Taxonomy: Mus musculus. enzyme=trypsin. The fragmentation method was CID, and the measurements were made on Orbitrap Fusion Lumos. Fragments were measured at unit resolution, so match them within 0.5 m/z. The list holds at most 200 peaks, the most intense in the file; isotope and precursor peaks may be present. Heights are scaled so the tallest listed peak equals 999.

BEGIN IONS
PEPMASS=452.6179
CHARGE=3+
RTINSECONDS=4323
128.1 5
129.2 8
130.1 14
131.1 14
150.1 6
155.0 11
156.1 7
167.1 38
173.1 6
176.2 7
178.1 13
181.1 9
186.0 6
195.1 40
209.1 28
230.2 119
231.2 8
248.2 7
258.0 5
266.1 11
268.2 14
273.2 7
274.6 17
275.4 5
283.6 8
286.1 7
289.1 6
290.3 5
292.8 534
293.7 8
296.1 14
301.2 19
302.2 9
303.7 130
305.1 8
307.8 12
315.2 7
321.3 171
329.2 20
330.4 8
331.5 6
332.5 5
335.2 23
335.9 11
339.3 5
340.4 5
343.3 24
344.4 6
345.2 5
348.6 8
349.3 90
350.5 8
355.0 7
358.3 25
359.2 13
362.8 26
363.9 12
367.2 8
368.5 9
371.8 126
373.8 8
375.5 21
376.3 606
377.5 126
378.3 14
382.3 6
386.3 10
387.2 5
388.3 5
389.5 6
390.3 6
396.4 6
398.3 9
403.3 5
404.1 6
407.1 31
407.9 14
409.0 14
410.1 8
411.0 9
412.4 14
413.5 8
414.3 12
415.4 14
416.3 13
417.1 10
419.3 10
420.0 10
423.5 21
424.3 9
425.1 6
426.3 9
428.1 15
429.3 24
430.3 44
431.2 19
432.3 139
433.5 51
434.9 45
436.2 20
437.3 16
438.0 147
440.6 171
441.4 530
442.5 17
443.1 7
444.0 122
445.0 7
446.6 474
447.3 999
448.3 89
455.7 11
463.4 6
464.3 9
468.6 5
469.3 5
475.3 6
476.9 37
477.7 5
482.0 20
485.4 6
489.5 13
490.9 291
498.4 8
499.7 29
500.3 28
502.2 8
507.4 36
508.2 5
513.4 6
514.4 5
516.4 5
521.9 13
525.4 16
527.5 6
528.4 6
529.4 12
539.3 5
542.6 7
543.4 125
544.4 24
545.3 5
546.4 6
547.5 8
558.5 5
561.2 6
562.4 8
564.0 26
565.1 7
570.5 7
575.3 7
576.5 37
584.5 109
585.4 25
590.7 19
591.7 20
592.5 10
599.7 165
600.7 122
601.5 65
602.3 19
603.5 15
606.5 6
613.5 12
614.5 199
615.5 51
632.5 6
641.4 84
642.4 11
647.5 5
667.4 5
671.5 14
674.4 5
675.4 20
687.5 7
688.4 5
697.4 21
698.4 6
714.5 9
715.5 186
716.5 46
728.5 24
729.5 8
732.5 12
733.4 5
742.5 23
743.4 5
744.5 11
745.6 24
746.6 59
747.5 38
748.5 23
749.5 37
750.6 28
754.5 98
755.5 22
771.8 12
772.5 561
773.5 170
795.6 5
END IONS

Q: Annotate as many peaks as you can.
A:
- 376.3: y1 +K(+229.16)
- 447.3: y2 +A
- 584.5: y3 +H
- 292.8: y3 2+
- 641.4: y4 +G
- 321.3: y4 2+
- 742.5: y5 +T
- 371.8: y5 2+
- 507.4: y8 2+ +SIA
- 343.3: b1 +(+229.16)-L
- 543.4: b3 +SI
- 614.5: b4 +A
- 715.5: b5 +T
- 772.5: b6 +G
- 490.9: b8 2+ +HA
- 429.3: y2-H2O
- 697.4: b5-H2O
- 349.3: b5-H2O 2+
- 754.5: b6-H2O
- 377.5: y1 isotope
- 448.3: y2 isotope
- 544.4: b3 isotope
- 585.4: y3 isotope
- 615.5: b4 isotope
- 642.4: y4 isotope
- 698.4: b5-H2O isotope
- 716.5: b5 isotope
- 743.4: y5 isotope
- 755.5: b6-H2O isotope
- 773.5: b6 isotope

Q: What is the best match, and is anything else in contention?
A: (+229.16)-LSIATGHAK(+229.16) (0.99)

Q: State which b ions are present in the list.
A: b1, b3, b4, b5, b6 and b8.

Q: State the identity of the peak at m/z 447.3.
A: The ion y2 gives the peak at m/z 447.3; it corresponds to the last 2 residues (AK), charge 1+.

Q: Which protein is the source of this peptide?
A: Melanocyte protein PMEL (Pmel, Q60696), residues 169 to 177.

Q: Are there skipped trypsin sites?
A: None present.